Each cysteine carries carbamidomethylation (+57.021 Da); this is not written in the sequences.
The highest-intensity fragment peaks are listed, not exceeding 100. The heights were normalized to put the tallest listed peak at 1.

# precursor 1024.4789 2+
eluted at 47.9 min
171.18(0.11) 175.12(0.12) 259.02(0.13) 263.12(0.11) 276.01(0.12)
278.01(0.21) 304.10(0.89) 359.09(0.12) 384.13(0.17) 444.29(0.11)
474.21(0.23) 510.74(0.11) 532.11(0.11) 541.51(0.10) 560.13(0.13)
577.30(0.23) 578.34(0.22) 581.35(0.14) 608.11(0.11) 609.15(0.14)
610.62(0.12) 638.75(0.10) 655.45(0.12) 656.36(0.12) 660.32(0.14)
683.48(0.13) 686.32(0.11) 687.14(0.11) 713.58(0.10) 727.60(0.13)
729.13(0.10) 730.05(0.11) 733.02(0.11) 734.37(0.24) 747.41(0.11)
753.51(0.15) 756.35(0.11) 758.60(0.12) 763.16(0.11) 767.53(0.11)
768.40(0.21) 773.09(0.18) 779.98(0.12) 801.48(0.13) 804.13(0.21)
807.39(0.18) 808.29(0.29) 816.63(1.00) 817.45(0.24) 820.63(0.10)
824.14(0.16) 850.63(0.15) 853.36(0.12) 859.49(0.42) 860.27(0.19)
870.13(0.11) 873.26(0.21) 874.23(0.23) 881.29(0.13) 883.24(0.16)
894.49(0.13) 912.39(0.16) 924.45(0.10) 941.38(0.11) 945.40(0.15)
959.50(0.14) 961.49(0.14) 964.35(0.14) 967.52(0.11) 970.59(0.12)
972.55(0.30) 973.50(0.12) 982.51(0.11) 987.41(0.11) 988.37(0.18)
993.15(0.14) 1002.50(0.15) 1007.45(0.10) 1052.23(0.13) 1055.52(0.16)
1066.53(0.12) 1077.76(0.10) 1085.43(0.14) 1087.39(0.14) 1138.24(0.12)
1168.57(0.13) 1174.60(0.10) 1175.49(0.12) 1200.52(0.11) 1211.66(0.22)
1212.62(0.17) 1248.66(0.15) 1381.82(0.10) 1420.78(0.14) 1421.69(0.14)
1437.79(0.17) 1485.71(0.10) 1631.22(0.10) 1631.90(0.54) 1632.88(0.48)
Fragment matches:
b_3: 304.10
y_5: 577.30
y_15++: 816.63
y_8: 859.49
y_9: 972.55
y_9 M+1: 973.50
y_11: 1248.66
y_13: 1420.78
y_13 M+1: 1421.69
y_15: 1631.90
y_15 M+1: 1632.88
Proposed sequence: DGMLPNGDFELGPKPSDMK
Match probability: 99%
Modified residues: none
Chemical formula: C88H138N22O30S2
Monoisotopic mass: 2046.9391 Da
Precursor error: +2.0 ppm
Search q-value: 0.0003
Residues whose order the peaks leave open: D1-M3, P5-N6, G7-D8, F9-E10, G12-K14, P15-K19

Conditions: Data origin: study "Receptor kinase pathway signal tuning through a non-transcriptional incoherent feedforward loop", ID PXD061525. Organism: Arabidopsis thaliana. Experimental condition: treatment: CLE45 peptide; material: roots; dose: 20 nM; time: 3 h treatment; extract: anti-GFP immunoprecipitate, gel lane 15-250 kDa. Proteins were digested with trypsin. Instrument = Orbitrap Fusion. Fragment tolerance: 0.5 m/z.